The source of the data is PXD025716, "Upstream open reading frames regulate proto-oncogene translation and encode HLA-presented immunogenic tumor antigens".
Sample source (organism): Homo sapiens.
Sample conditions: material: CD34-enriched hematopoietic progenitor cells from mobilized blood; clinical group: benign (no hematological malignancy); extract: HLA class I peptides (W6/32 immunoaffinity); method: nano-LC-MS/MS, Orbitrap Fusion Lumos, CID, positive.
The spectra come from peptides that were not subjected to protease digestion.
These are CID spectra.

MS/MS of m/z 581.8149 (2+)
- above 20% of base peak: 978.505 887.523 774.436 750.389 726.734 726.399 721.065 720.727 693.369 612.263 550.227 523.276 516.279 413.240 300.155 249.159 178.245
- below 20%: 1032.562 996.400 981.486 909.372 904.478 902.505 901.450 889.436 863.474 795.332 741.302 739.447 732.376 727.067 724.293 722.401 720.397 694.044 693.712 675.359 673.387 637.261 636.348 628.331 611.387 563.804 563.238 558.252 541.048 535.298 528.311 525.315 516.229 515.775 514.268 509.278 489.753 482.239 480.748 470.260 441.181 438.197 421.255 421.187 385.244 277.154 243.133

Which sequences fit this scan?
ALDLGGTNFRV
Certainty: 99%

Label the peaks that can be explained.
750.389	y(7)
523.276	b(10)++
693.369	y(6)
300.155	b(3)
978.505	y(9)
413.240	b(4)
732.376	y(7)-H2O
489.753	y(9)++
385.244	a(4)
863.474	y(8)
535.298	y(4)
470.260	b(5)
514.268	b(10)-H2O++
480.748	y(9)-H2O++
421.255	y(3)
675.359	y(6)-H2O
636.348	y(5)
628.331	b(7)
889.436	b(9)

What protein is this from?
Hexokinase-3 (HK3, P52790), residues 540 to 550 (shared; other genes: 3).

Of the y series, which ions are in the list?
y3, y4, y5, y6, y7, y8 and y9.

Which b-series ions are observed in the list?
b3, b4, b5, b7, b9 and b10.

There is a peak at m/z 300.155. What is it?
Ion: b(3). m/z: 300.155. Corresponds to the first 3 residues (ALD), charge 1+.